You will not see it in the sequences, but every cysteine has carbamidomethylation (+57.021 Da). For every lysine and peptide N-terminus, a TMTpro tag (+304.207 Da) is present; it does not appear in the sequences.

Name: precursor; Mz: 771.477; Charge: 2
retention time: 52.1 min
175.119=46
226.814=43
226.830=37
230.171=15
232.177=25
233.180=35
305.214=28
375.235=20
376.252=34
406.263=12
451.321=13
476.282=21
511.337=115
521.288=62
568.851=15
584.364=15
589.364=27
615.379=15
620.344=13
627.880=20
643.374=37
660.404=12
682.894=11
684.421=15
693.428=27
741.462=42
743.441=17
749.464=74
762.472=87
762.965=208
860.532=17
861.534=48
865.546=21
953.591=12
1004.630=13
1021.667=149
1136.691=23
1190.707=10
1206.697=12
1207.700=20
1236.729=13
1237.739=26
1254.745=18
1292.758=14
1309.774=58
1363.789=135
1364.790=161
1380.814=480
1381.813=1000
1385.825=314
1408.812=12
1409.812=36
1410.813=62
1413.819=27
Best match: TDKLTSLR
Confidence: almost certain
Calculated monoisotopic mass: 1540.9434 Da; Intensity explained: 23%; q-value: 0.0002; Order not fixed by the main ion series: none
Fragment assignments: y1 175.119, y3 375.235, y4 476.282, y5 589.364, y6 1021.667, y6^2 511.337, y7 1136.691, y7^2 568.851, b1 406.263, b2 521.288, b3 953.591, b5^2 584.364, b6 1254.745, b6^2 627.880, b7^2 684.421, parent-H2O^2 762.472, parent-NH3^2 762.965, intact tag 305.214

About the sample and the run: Protein cleavage by trypsin. The mass spectrometer used for acquisition was Orbitrap Fusion Lumos.